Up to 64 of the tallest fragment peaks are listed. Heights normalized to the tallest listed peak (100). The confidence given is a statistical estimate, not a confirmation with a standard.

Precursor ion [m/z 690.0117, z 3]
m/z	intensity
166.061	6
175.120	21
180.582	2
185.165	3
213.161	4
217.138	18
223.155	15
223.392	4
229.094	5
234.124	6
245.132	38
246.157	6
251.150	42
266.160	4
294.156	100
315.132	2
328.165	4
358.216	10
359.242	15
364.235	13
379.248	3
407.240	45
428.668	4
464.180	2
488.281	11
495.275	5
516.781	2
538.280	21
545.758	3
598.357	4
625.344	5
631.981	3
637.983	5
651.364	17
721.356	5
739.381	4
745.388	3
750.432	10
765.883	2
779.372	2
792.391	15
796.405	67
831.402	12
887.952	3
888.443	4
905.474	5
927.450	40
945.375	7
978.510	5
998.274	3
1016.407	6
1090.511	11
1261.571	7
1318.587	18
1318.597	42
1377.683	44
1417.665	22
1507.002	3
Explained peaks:
* 175.120 = y1
* 185.165 = int(LV-28)
* 213.161 = int(LV)
* 217.138 = int(LM-28)
* 223.155 = int(HL-28)
* 229.094 = int(GGN)
* 245.132 = int(LM)
* 246.157 = y2
* 251.150 = int(HL)
* 266.160 = a2
* 294.156 = b2
* 358.216 = int(LML)
* 359.242 = y3
* 379.248 = a3
* 407.240 = b3
* 488.281 = y4
* 495.275 = int(HLML)
* 538.280 = b4
* 545.758 = y9(2+)
* 625.344 = y5
* 637.983 = y17(3+)
* 651.364 = b5
* 739.381 = y6
* 750.432 = b6
* 765.883 = y14(2+)
* 779.372 = y7-17
* 796.405 = y7
* 831.402 = y15(2+)
* 887.952 = y16(2+)
* 927.450 = y8
* 978.510 = b9
* 1090.511 = y9
* 1261.571 = y11
* 1318.597 = y12
* 1417.665 = y13
Candidate: [+43.0058]-IHLMLVGGNYMGNHELAR (prob. 80%); else something unlisted (prob. 20%)
Observed mass: 2067.013 Da

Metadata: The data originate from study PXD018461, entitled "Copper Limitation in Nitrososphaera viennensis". Source species: Nitrososphaera viennensis EN76. Conditions of this sample: strain: EN76; material: cells; treatment: copper limitation (TETA chelator); time: 13 days; extract: TRIzol protein extract. Proteins were digested with trypsin. Instrument | Q Exactive Plus. Peaks come from MaxQuant's processed lists, in which most multiply charged fragments are given as 1+.